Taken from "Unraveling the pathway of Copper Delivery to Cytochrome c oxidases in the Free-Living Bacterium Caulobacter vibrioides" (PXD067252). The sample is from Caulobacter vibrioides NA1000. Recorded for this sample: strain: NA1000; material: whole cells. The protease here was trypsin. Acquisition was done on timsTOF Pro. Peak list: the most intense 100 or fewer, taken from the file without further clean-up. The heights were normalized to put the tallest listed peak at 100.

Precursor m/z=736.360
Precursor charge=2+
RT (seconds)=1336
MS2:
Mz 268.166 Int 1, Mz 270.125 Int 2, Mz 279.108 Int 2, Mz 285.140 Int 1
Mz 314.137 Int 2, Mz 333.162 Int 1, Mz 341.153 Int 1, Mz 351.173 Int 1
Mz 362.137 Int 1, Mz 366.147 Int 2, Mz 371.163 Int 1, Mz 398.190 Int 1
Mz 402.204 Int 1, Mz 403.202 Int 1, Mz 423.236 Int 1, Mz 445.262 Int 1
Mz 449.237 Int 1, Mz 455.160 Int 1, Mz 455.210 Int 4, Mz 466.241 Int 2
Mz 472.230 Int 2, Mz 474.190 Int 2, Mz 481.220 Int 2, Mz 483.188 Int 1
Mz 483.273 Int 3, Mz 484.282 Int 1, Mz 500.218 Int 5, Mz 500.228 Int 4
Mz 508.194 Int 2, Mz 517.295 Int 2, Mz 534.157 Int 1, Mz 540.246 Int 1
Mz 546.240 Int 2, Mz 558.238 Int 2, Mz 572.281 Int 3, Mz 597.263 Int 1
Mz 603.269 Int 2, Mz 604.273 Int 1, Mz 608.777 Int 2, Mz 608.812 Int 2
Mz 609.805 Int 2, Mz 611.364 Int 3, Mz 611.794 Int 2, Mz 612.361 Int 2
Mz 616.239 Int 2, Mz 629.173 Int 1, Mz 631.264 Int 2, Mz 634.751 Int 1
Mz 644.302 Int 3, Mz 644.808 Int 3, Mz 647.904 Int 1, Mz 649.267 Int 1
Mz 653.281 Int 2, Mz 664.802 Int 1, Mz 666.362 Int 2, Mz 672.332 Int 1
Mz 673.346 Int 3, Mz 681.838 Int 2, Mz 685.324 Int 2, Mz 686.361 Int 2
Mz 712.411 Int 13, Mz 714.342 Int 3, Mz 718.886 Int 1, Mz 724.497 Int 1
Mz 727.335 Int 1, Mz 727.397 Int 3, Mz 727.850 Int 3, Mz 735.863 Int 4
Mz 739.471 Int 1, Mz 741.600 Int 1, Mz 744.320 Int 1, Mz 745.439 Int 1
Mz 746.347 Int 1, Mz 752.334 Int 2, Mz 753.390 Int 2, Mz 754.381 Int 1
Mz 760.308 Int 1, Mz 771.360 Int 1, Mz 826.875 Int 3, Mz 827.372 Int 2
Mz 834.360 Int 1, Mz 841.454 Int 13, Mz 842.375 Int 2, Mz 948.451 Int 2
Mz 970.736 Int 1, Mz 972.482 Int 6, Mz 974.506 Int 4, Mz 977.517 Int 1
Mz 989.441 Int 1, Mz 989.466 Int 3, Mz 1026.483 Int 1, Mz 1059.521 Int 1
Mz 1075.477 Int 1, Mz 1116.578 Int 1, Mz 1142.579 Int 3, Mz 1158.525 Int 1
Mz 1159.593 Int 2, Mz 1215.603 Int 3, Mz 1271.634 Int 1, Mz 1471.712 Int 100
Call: AGQGWMETKPGPGR - secure
Calculated monoisotopic mass: 1470.7038 Da | Intensity explained: 53% | Backbone bonds with an ion: 7 of 13 | Species: Caulobacter vibrioides | Stretches of unproven order: A1-G2, G4-W5, P10-R14
Assigned peaks: 362.137 is internal MET | 466.241 is y(5)-NH3 | 472.230 is a(5) | 483.273 is y(5) | 500.228 is b(5) | 603.269 is a(6) | 611.364 is y(6) | 611.794 is b(12)-H2O 2+ | 631.264 is b(6) | 672.332 is y(12) 2+ | 712.411 is y(7) | 727.850 is p-NH3 2+ | 760.308 is b(7) | 841.454 is y(8) | 972.482 is y(9) | 989.441 is b(9) | 1215.603 is y(11) | 1471.712 is p